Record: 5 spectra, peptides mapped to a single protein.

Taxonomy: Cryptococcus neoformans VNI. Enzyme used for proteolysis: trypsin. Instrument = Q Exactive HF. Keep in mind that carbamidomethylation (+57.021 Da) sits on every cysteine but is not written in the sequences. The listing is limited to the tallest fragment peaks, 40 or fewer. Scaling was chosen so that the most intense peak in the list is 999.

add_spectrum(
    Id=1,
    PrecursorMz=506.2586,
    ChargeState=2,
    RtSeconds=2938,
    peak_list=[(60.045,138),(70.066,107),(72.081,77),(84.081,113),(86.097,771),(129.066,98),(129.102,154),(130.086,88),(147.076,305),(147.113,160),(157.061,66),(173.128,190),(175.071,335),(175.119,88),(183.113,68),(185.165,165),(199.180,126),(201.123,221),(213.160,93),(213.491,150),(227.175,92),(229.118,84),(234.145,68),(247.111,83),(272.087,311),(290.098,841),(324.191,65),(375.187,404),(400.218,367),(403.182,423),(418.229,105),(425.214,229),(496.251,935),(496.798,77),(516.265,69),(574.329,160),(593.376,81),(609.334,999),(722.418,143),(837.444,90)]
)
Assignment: SSDIIASYR, probability 99%
Ions assigned: 175.119 y1 | 425.214 y3 | 496.251 y4 | 609.334 y5 | 722.418 y6 | 837.444 y7 | 175.071 b2 | 290.098 b3 | 403.182 b4 | 516.265 b5 | 157.061 b2-H2O | 272.087 b3-H2O | 60.045 a1 | 147.076 a2 | 375.187 a4 | 199.180 int(II-CO) | 201.123 int(DI-CO) | 227.175 int(II) | 229.118 int(DI) | 86.097 Imm-L/I

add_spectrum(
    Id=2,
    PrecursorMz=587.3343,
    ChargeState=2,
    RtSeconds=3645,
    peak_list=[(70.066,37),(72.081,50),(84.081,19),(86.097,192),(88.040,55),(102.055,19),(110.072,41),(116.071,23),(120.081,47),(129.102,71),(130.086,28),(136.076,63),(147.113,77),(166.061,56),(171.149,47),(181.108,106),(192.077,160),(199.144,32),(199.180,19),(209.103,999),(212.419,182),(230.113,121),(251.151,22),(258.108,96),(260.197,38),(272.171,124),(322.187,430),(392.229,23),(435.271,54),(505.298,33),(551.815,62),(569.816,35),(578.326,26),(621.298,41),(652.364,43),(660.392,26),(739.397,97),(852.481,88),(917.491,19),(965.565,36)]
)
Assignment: AHILSFGSTLK, probability 99%
Ions assigned: 147.113 y1 | 260.197 y2 | 505.298 y5 | 652.364 y6 | 739.397 y7 | 852.481 y8 | 965.565 y9 | 551.815 y10(2+) | 209.103 b2 | 322.187 b3 | 435.271 b4 | 129.102 y1-H2O | 130.086 y1-NH3 | 181.108 a2 | 578.326 prec-H2O(2+) | 251.151 int(HI) | 84.081 Imm-K-NH3 | 86.097 Imm-L/I | 110.072 Imm-H | 120.081 Imm-F

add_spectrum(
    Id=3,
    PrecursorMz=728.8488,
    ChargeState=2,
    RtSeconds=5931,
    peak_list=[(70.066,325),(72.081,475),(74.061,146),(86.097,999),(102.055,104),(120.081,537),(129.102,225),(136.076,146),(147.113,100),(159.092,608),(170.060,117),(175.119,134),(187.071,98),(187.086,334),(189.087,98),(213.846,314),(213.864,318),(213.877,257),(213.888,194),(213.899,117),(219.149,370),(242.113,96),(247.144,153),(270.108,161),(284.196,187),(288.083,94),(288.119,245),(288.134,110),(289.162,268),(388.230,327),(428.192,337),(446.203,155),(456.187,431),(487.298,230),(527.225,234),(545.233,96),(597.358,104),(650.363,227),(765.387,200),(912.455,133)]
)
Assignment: EGTWAFDYVVNR, probability 99%
Ions assigned: 175.119 y1 | 289.162 y2 | 388.230 y3 | 487.298 y4 | 650.363 y5 | 765.387 y6 | 912.455 y7 | 187.071 b2 | 288.119 b3 | 545.233 b5 | 270.108 b3-H2O | 456.187 b4-H2O | 527.225 b5-H2O | 102.055 a1 | 288.134 int(TW) | 72.081 Imm-V | 74.061 Imm-T | 120.081 Imm-F | 136.076 Imm-Y | 159.092 Imm-W

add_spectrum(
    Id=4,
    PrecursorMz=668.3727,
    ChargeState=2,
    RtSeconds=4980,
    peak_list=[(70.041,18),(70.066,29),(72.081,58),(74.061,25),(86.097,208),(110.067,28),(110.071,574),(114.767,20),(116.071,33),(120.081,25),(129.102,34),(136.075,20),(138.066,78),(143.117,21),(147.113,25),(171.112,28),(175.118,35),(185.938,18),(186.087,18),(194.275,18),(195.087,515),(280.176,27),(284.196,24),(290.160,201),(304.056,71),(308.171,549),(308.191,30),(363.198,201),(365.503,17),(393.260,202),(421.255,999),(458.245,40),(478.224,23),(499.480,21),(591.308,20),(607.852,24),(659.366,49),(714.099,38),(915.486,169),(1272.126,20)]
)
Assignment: HGLIPNLLDSTR, probability 99%
Ions assigned: 175.118 y1 | 363.198 y3 | 478.224 y4 | 591.308 y5 | 915.486 y8 | 458.245 y8(2+) | 195.087 b2 | 308.171 b3 | 421.255 b4 | 290.160 b3-H2O | 280.176 a3 | 393.260 a4 | 659.366 prec-H2O(2+) | 143.117 int(GL-CO) | 171.112 int(GL) | 284.196 int(GLI) | 70.066 Imm-P | 74.061 Imm-T | 86.097 Imm-L/I | 110.071 Imm-H

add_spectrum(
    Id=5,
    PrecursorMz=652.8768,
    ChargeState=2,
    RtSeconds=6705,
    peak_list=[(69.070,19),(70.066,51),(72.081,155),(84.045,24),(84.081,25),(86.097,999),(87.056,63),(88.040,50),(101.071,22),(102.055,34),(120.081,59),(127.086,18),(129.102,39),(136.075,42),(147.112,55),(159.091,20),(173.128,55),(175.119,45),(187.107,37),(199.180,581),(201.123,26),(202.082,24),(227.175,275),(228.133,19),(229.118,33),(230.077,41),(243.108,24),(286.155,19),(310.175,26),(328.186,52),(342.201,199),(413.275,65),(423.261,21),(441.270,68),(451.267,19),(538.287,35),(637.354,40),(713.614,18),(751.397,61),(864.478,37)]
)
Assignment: ILDVLNVDLYK, probability 99%
Ions assigned: 147.112 y1 | 310.175 y2 | 423.261 y3 | 538.287 y4 | 637.354 y5 | 751.397 y6 | 864.478 y7 | 227.175 b2 | 342.201 b3 | 441.270 b4 | 129.102 y1-H2O | 199.180 a2 | 413.275 a4 | 201.123 int(LD-CO) | 228.133 int(LN) | 229.118 int(LD) | 328.186 int(LDV) | 72.081 Imm-V | 84.081 Imm-K-NH3 | 86.097 Imm-L/I | 87.056 Imm-N | 88.040 Imm-D | 136.075 Imm-Y

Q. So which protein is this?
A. Glycogen debranching enzyme (CNAG_04879, J9VS96).